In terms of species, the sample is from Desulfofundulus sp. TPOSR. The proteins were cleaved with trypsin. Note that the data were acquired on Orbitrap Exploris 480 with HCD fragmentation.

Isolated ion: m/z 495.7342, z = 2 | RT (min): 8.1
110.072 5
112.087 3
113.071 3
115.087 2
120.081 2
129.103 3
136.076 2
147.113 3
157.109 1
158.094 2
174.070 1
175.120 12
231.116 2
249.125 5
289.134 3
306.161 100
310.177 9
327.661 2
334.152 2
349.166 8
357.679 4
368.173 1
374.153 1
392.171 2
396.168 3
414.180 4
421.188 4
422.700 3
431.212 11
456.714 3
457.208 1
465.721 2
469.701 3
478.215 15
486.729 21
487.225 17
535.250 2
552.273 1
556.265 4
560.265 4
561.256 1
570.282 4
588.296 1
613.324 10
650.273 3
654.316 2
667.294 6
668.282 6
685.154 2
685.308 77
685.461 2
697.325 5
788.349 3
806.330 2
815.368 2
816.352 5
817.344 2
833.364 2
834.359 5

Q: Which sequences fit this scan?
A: {"EFHRDMR": "99%"}

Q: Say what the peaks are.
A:
y2: 306.161
b5: 685.308
precursor-18(2+): 486.729
precursor-17(2+): 487.225
y1: 175.120
y6(2+): 431.212
y5-17(2+): 349.166
b5-18: 667.294
b5-17: 668.282
y5-17: 697.325
imm(H): 110.072
b6: 816.352
a2: 249.125
y4-17: 560.265
b3: 414.180
y3: 421.188
internal-FHRD: 556.265
y5(2+): 357.679
b4: 570.282
y2-17: 289.134
b3-18: 396.168
imm(R-17): 112.087
y6-17(2+): 422.700
a6: 788.349
imm(F): 120.081
b5-18(2+): 334.152
y1-17: 158.094
y1-18: 157.109
b4-18: 552.273

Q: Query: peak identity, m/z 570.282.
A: m/z 570.282, ion b4, the first 4 residues (EFHR), charge 1+.

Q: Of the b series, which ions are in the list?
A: b3, b4, b5 and b6.

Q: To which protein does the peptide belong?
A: Large ribosomal subunit protein uL6 (rplF, A0A6N7IMT5, Desulfofundulus thermobenzoicus), residues 36 to 42 (other genes whose proteins hold it: 1).

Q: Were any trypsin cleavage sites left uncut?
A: Missed cleavage count: 1; located after R4.